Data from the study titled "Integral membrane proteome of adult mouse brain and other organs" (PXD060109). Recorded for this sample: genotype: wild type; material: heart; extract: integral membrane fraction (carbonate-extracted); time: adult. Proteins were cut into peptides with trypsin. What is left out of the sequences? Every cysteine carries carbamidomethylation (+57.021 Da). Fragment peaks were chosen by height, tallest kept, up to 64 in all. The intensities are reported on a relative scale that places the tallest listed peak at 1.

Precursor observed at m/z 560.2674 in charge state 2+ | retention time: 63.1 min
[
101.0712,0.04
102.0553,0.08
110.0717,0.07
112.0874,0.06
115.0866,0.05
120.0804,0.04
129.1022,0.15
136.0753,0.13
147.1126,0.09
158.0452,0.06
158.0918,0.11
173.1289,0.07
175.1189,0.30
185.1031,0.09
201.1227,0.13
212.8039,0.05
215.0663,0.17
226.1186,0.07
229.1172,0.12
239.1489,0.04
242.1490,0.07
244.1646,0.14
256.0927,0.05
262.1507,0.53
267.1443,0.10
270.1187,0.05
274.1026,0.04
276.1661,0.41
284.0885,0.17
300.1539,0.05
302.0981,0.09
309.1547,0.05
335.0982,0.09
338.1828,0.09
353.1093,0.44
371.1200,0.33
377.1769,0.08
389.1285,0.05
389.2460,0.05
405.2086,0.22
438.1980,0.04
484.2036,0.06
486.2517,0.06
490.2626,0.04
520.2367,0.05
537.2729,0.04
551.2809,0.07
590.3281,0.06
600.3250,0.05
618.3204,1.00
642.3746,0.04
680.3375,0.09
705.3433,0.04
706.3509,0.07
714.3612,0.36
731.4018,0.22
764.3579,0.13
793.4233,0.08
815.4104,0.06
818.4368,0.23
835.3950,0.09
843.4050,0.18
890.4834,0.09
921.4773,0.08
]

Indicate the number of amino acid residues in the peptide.
Peptide length = 11 residues.

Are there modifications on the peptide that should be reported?
Yes, the peptide is modified: formylation on the N-terminus.

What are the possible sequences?
[Formyl]-EGSSIGAIDSR (confidence 85%); or anything else (confidence 15%)

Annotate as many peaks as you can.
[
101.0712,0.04 ?
102.0553,0.08 imm. E
110.0717,0.07 ?
112.0874,0.06 imm. R-NH3
115.0866,0.05 ?
120.0804,0.04 ?
129.1022,0.15 ?
136.0753,0.13 ?
147.1126,0.09 ?
158.0452,0.06 b1
158.0918,0.11 y1-NH3
173.1289,0.07 internal SI-CO
175.1189,0.30 y1
185.1031,0.09 ?
201.1227,0.13 internal SI
212.8039,0.05 ?
215.0663,0.17 b2
226.1186,0.07 ?
229.1172,0.12 internal ID
239.1489,0.04 ?
242.1490,0.07 internal IGA
244.1646,0.14 ?
256.0927,0.05 ?
262.1507,0.53 y2
267.1443,0.10 ?
270.1187,0.05 ?
274.1026,0.04 a3
276.1661,0.41 ?
284.0885,0.17 b3-H2O
300.1539,0.05 internal AID
302.0981,0.09 b3
309.1547,0.05 ?
335.0982,0.09 ?
338.1828,0.09 ?
353.1093,0.44 ?
371.1200,0.33 b4-H2O
377.1769,0.08 y3
389.1285,0.05 b4
389.2460,0.05 ?
405.2086,0.22 ?
438.1980,0.04 ?
484.2036,0.06 b5-H2O
486.2517,0.06 ?
490.2626,0.04 y4
520.2367,0.05 ?
537.2729,0.04 ?
551.2809,0.07 ?
590.3281,0.06 ?
600.3250,0.05 ?
618.3204,1.00 y6
642.3746,0.04 ?
680.3375,0.09 ?
705.3433,0.04 ?
706.3509,0.07 ?
714.3612,0.36 ?
731.4018,0.22 y7
764.3579,0.13 ?
793.4233,0.08 ?
815.4104,0.06 ?
818.4368,0.23 y8
835.3950,0.09 ?
843.4050,0.18 ?
890.4834,0.09 ?
921.4773,0.08 ?
]

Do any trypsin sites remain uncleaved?
Zero.